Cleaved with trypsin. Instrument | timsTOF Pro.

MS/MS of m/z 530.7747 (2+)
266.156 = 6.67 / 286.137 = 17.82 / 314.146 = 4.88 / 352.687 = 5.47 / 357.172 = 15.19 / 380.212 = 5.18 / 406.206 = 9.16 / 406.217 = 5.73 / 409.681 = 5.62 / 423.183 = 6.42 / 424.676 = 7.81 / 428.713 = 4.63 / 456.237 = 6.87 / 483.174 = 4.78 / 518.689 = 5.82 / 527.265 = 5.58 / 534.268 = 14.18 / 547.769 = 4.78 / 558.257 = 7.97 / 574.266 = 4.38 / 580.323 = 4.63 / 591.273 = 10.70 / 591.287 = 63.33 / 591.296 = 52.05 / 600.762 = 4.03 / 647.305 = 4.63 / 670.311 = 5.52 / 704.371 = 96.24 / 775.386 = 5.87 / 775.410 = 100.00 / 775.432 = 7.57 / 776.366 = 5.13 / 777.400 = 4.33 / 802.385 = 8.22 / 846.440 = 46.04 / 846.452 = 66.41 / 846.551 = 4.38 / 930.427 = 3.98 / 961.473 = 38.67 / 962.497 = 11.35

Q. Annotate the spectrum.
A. [(406.22, "y(4)"), (534.27, "y(5)"), (591.30, "y(6)"), (704.37, "y(7)"), (352.69, "y(7)++"), (775.41, "y(8)"), (846.45, "y(9)"), (961.47, "y(10)"), (286.14, "b(3)"), (357.17, "b(4)"), (574.27, "y(6)-NH3")]

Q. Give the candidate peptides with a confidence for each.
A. VDAAIGQMGAK (prob. 99%)

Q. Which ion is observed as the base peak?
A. At m/z 775.410: y(8), corresponding to the last 8 residues (AIGQMGAK), charge 1+.

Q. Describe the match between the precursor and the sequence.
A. Calculated m/z: 530.7764; error: -3.2 ppm.

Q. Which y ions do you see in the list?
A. y4, y5, y6, y7, y8, y9 and y10.